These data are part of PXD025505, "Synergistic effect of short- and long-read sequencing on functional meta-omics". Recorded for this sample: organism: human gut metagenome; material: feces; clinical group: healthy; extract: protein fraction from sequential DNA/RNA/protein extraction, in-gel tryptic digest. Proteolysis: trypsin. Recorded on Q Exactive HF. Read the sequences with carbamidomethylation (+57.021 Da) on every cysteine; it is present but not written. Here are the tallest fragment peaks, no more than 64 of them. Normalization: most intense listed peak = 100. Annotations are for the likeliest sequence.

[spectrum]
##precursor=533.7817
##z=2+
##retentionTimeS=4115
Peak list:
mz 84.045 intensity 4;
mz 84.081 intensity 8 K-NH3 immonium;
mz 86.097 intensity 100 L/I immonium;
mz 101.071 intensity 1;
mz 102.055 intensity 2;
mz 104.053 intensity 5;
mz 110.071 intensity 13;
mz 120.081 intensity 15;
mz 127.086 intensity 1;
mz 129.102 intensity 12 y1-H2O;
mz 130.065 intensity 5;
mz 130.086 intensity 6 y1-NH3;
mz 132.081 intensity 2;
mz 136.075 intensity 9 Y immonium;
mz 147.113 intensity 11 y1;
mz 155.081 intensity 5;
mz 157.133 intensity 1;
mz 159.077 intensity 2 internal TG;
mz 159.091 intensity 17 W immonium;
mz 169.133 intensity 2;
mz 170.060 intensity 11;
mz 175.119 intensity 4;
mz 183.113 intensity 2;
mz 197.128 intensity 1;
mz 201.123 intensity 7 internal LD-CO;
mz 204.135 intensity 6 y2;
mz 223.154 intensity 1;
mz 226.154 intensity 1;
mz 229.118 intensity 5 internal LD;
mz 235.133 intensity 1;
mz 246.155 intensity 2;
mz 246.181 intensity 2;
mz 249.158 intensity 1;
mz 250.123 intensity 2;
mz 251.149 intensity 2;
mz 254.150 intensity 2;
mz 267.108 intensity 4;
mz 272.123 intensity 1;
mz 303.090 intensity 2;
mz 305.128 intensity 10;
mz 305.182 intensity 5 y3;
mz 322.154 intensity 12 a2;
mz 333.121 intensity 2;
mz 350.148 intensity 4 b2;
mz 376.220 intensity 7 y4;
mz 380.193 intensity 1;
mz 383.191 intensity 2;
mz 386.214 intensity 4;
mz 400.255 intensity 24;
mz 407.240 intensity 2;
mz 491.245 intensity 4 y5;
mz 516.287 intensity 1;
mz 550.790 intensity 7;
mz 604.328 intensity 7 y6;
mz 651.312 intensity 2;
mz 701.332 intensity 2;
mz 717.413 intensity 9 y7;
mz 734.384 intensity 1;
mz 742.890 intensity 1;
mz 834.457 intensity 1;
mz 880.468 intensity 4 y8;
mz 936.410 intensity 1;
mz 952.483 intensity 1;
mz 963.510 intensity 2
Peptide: WYLLDATGK
Reliability: 99%
Elemental formula: C51H75N11O14
Calculated monoisotopic mass: 1065.5495 Da
Error: -0.6 ppm
Backbone bonds with an ion: 8 of 8
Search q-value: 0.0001
Residues whose order the peaks leave open: none